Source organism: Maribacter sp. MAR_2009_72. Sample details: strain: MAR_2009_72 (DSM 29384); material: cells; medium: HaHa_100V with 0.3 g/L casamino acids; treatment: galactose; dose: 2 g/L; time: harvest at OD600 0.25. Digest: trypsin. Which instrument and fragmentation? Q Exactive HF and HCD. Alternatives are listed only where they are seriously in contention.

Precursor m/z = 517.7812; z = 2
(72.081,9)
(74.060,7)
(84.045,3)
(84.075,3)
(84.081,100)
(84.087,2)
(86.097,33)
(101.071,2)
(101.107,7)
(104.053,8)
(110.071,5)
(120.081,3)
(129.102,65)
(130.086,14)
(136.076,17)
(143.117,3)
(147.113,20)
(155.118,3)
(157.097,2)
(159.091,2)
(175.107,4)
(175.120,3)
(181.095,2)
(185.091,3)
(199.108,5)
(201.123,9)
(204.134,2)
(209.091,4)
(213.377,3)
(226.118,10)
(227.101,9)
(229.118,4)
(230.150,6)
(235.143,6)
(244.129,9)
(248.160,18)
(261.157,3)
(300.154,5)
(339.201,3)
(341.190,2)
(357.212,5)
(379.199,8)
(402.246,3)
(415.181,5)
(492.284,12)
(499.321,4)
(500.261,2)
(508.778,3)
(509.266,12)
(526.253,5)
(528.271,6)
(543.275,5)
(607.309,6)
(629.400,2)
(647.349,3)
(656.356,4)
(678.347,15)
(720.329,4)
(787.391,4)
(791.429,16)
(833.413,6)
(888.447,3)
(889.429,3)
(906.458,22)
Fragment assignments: y1 +K = 147.113; y2 +T = 248.160; y3 +M = 379.199; y4 +L = 492.284; y5 +D = 607.309; y6 +A = 678.347; y7 +I = 791.429; y8 +D = 906.458; b2 +KD = 244.129; b3 +I = 357.212; b5 +AD = 543.275; b6 +L = 656.356; b8 +MT = 888.447; y1-H2O = 129.102; y1-NH3 = 130.086; y2-H2O = 230.150; y8-NH3 = 889.429; b2-H2O = 226.118; b2-NH3 = 227.101; b3-H2O = 339.201; b5-NH3 = 526.253; a1 = 101.107; precursor-H2O²⁺ = 508.778; precursor-NH3²⁺ = 509.266; int DI-CO = 201.123; int DI = 229.118; int DIA = 300.154; int DIAD = 415.181; imm T = 74.060; imm K-NH3 = 84.081; imm L/I = 86.097; imm M = 104.053
Best match: KDIADLMTK
Est. probability: 99%
Competing matches: none close
PTMs: none | Monoisotopic mass: 1033.5478 Da | Mass error: +0.1 ppm | Explained intensity: 78% | Backbone bonds with an ion: 8 of 8 | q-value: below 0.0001 | Order not shown by the fragments: none